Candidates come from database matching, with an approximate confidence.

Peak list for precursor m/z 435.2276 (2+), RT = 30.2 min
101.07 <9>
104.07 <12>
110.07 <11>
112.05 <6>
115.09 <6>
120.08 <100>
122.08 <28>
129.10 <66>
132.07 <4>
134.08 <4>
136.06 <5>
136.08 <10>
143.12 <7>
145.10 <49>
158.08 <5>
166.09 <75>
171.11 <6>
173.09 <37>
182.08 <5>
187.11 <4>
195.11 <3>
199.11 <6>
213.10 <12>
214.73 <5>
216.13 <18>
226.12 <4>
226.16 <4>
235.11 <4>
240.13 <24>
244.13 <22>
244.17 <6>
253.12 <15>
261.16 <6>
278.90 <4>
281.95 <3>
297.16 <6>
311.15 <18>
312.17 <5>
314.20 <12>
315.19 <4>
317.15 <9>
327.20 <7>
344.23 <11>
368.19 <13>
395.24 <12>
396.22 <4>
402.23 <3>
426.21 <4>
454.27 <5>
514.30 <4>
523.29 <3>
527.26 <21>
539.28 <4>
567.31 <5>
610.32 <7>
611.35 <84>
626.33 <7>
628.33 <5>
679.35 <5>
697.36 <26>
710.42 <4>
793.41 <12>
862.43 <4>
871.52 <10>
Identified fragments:
y2 213.10
y3 312.17
y4 426.21
y5 527.26
y6 626.33
y7 697.36
b2 173.09
b3 244.13
y7-18 679.35
b3-18 226.12
a2 145.10
a3 216.13
immonium H 110.07
Leading candidate: TAAVTNVGH - confident
Mods: none | Precursor mass error: +0.4 ppm | Intensity explained: 24% | Bond coverage: 6 of 8 | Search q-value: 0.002 | Species: Homo sapiens | Observed mass: 868.441 Da | Order not shown by the fragments: T1-A2, G8-H9

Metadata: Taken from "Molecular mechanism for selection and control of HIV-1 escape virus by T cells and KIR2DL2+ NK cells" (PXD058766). Organisms in this study: Homo sapiens and Human immunodeficiency virus 1. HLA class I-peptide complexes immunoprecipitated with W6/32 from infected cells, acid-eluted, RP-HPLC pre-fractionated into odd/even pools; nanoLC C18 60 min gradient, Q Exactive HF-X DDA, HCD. Sample conditions: strain: CD4.221-C*12:02; material: B lymphoblastoid cells; treatment: HIV-1 NL4-3 PolV472A infection; genotype: virus Pol V472A mutant; time: 3 days post infection; extract: HLA class I peptides (W6/32 immunoprecipitation); fraction: odd fraction pool. The workflow contained no protease digestion step.